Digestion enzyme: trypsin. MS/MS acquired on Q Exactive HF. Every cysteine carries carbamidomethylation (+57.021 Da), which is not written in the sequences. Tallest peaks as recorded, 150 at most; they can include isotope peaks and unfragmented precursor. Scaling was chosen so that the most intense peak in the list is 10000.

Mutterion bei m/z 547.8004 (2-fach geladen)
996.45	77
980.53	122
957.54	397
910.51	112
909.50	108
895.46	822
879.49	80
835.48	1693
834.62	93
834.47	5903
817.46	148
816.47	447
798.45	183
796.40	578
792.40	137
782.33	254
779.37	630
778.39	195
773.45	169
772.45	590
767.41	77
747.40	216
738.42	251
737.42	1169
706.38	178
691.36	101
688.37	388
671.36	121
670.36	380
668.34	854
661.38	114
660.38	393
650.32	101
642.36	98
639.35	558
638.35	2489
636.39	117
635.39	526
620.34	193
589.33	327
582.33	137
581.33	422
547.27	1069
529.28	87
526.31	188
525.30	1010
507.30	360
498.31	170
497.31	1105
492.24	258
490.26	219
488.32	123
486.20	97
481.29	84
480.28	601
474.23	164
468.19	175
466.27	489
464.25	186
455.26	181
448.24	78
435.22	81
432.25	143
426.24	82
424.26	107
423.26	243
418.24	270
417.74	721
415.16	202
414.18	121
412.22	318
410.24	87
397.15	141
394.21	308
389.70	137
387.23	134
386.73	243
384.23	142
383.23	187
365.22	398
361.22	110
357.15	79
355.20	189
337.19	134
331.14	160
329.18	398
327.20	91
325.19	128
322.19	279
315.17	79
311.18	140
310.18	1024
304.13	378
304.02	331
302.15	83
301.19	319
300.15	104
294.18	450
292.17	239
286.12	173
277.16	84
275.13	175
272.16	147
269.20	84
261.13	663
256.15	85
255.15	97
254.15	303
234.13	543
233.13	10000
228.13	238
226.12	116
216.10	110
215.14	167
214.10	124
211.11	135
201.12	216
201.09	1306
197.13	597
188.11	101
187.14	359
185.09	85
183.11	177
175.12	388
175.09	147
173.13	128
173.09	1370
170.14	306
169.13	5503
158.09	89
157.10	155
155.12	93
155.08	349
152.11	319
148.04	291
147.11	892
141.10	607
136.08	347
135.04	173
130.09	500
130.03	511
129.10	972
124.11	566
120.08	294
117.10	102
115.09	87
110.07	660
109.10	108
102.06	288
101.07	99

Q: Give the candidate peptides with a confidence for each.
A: M[Oxidation]IPVGTGLYK (prob. 99%)

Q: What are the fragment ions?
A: {"233.13": "a2", "834.47": "y8", "638.35": "y6", "835.48": "y8+i", "737.42": "y7", "310.18": "y2", "525.30": "int PVGTGL", "129.10": "y1-18", "147.11": "y1", "417.74": "y8(2+)", "261.13": "b2", "480.28": "y4", "197.13": "b2-64", "639.35": "y6+i", "234.13": "a2+i", "130.09": "y1-17", "294.18": "b3-64", "816.47": "y8-18", "581.33": "y5", "329.18": "int GTGL", "136.08": "immonium Y", "412.22": "int PVGTG", "254.15": "int PVG", "418.24": "y8(2+)+i", "738.42": "y7+i", "423.26": "y3", "292.17": "y2-18", "620.34": "y6-18", "355.20": "int PVGT", "526.31": "int PVGTGL+i", "157.10": "int VG", "272.16": "int TGL", "582.33": "y5+i", "277.16": "int LY", "481.29": "y4+i", "435.22": "int TGLY", "315.17": "int VGTG", "767.41": "b8-18"}

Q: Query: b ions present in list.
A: b2.

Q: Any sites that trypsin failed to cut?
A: Missed cleavages: none.